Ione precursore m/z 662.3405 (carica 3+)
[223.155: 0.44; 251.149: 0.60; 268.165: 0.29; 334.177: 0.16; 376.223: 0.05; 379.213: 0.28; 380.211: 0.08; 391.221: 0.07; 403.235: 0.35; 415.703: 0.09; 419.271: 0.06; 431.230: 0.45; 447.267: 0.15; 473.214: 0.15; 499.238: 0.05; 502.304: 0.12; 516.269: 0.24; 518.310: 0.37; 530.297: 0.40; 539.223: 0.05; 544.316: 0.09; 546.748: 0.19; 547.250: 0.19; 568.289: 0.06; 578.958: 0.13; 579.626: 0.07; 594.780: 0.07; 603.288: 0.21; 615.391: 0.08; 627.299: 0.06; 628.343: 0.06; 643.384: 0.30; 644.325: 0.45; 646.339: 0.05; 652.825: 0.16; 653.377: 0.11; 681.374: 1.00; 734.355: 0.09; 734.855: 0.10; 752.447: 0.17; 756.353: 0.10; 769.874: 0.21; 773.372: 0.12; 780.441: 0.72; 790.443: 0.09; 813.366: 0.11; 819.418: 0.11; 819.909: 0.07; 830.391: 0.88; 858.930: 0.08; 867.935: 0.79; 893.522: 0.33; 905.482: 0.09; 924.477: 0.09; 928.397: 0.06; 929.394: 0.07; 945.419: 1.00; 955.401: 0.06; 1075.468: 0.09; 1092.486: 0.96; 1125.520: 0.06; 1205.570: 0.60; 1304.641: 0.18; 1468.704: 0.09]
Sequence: HLPVAYVLFDGEQHGFR
Conf.: 99%
Not ruled out: -
PTMs: none | Elemental formula: C93H133N25O24 | Theoretical neutral mass: 1983.9955 Da | Matched intensity: 88% | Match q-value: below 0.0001 | Order taken from the database: P3-V4, G15-R17
Interpreted peaks: a2 at 223.155, b2 at 251.149, int(PVA) at 268.165, int(VAY) at 334.177, int(YVL) at 376.223, y3 at 379.213, y7++ at 415.703, int(PVAY) at 431.230, b4 at 447.267, y8++ at 473.214, y4-NH3 at 499.238, y4 at 516.269, b5 at 518.310, int(PVAYV) at 530.297, y9++ at 546.748, y9++ M+1 at 547.250, y15+++ at 578.958, y10-NH3++ at 594.780, y10++ at 603.288, y5-NH3 at 627.299, int(PVAYVL) at 643.384, y5 at 644.325, y11++ at 652.825, a6 at 653.377, b6 at 681.374, y12++ at 734.355, y12++ M+1 at 734.855, a7 at 752.447, y13++ at 769.874, y6 at 773.372, b7 at 780.441, y7-NH3 at 813.366, y7 at 830.391, y15-H2O++ at 858.930, y15++ at 867.935, b8 at 893.522, y16++ at 924.477, y8-NH3 at 928.397, y8 at 945.419, y9-NH3 at 1075.468, y9 at 1092.486, y10 at 1205.570, y11 at 1304.641

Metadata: Derived from Adineta vaga. Sample details: material: whole animal soluble protein extract. Cleavage enzyme: trypsin. Mass spectrometer: timsTOF Pro.